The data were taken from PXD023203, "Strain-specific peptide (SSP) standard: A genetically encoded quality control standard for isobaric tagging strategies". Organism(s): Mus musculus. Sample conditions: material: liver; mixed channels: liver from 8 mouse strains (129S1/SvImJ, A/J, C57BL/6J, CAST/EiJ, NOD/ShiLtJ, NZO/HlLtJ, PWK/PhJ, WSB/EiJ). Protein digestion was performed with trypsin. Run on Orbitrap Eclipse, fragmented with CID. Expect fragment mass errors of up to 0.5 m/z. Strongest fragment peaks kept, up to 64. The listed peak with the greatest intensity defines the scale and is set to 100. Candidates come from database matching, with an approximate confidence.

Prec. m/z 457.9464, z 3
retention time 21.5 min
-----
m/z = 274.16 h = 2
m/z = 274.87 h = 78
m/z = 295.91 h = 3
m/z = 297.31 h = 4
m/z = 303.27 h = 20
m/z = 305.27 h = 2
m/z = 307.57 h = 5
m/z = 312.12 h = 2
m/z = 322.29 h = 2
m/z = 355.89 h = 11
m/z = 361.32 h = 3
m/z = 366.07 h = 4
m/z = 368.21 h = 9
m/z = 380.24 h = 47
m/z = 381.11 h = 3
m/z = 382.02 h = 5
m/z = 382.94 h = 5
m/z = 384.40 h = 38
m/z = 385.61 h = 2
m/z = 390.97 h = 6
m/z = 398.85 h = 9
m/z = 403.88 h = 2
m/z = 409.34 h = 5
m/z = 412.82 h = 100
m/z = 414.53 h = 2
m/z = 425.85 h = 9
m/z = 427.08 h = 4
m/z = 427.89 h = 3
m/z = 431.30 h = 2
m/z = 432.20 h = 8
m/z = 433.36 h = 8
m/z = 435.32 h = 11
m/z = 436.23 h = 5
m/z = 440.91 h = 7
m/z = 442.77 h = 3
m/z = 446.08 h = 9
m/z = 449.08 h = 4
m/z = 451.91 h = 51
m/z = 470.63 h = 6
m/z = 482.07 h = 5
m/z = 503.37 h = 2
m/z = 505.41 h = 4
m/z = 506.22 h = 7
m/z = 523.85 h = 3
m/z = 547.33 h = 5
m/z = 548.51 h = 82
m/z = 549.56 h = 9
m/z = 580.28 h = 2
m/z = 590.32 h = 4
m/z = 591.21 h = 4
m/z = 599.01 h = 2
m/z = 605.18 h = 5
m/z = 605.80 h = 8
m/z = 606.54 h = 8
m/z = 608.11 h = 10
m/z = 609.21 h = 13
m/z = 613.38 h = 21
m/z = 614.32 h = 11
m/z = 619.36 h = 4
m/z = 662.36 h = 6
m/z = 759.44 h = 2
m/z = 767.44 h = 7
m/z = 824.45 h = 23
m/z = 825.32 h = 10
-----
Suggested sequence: [+304.2071]-PGPGPGGPK[+304.2071]
ID confidence: low, 60%
Next best: none
Neutral mass: 1370.817 Da
Fragment annotation:
- 274.87: y2^2+
- 303.27: y3^2+
- 355.89: b5^2+
- 380.24: y5^2+
- 384.40: b6^2+
- 412.82: b7^2+
- 451.91: prec-H2O^3+
- 548.51: y2
- 549.56: y2 iso1
- 613.38: b4
- 614.32: b4 iso1
- 759.44: y5
- 767.44: b6
- 824.45: b7
- 825.32: b7 iso1